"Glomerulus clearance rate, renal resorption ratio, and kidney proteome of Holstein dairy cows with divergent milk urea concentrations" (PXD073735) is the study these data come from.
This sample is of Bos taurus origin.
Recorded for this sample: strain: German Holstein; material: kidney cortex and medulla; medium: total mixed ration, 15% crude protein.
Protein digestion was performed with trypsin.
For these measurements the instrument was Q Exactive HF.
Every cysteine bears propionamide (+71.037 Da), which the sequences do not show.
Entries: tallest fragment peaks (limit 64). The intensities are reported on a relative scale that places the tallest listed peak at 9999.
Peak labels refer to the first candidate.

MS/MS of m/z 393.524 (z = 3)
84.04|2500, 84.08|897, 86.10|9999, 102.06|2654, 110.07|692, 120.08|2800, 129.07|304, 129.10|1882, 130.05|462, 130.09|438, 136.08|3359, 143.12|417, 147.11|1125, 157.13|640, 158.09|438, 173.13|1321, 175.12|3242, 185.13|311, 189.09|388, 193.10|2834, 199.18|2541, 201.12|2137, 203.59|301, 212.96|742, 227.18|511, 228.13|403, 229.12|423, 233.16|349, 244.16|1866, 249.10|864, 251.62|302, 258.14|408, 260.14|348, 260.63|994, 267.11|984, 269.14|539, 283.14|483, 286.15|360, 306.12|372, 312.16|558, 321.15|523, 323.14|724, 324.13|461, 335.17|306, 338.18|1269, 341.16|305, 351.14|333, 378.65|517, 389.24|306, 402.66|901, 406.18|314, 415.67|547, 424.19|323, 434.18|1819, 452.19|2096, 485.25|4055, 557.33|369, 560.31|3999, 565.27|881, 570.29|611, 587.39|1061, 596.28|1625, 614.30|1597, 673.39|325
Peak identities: 175.12: y1 +R; 338.18: y2 +Y; 485.25: y3 +F; 614.30: y4 +E; 267.11: b2 +EH; 324.13: b3 +G; 452.19: b4 +Q; 565.27: b5 +I; 283.14: b5^2; 158.09: y1-NH3; 321.15: y2-NH3; 596.28: y4-H2O; 249.10: b2-H2O; 306.12: b3-H2O; 434.18: b4-H2O; 102.06: a1; 323.14: int HGQ; 84.04: Imm-E-H2O; 86.10: Imm-L/I; 110.07: Imm-H; 120.08: Imm-F; 136.08: Imm-Y
Call: EHGQIEFYR
Confidence in the match: 99%
Close rivals: none close
Modifications: none | Molecular formula: C53H75N15O16 | Share of listed intensity explained: 56% | Cleavages seen: 7 of 8 | Protein: Vacuolar protein-sorting-associated protein 36 (VPS36, A5PK00) | Protein positions: 112-120